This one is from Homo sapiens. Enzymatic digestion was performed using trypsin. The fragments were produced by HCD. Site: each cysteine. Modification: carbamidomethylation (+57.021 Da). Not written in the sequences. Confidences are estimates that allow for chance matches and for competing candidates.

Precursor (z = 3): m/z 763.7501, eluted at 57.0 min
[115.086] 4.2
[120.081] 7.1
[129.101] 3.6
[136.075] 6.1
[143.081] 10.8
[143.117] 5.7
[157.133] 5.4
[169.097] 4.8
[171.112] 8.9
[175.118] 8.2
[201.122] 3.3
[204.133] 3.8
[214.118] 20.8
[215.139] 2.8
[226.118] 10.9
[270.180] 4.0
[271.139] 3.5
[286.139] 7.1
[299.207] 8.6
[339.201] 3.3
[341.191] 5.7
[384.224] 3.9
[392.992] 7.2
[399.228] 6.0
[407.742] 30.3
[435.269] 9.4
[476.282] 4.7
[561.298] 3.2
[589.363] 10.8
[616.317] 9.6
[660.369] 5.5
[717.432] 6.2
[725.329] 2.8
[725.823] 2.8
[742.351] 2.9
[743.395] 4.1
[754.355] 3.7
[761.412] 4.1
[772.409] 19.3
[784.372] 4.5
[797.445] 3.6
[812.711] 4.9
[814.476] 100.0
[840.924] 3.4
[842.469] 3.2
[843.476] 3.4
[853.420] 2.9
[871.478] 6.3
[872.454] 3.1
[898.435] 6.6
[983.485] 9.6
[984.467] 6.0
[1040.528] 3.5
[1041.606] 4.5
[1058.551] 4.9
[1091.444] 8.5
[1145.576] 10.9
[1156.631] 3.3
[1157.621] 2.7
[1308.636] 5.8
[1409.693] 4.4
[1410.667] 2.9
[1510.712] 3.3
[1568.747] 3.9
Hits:
- VAVYNITVTATDGGIPQLTSLR	0.99
Modifications: none; Precursor mass error: -4.0 ppm; Matched intensity: 47%; Cleavages seen: 10 of 21; Stretches of unproven order: V1-A2, Y4-I6, V8-T11, G13-I15, P16-Q17, T19-L21
Fragment assignments: Y immonium 136.08 | a2 143.12 | b2 171.11 | y1 175.12 | int(TV) 201.12 | int(IT) 215.14 | int(PQ) 226.12 | b3 270.18 | int(IPQ) 339.20 | y7-NH3++ 399.23 | y7++ 407.74 | y4 476.28 | y5 589.36 | b6 660.37 | b7 761.41 | y7-NH3 797.45 | y7 814.48 | b8-H2O 842.47 | b8-H2O isotope 843.48 | y10 1041.61 | y11 1156.63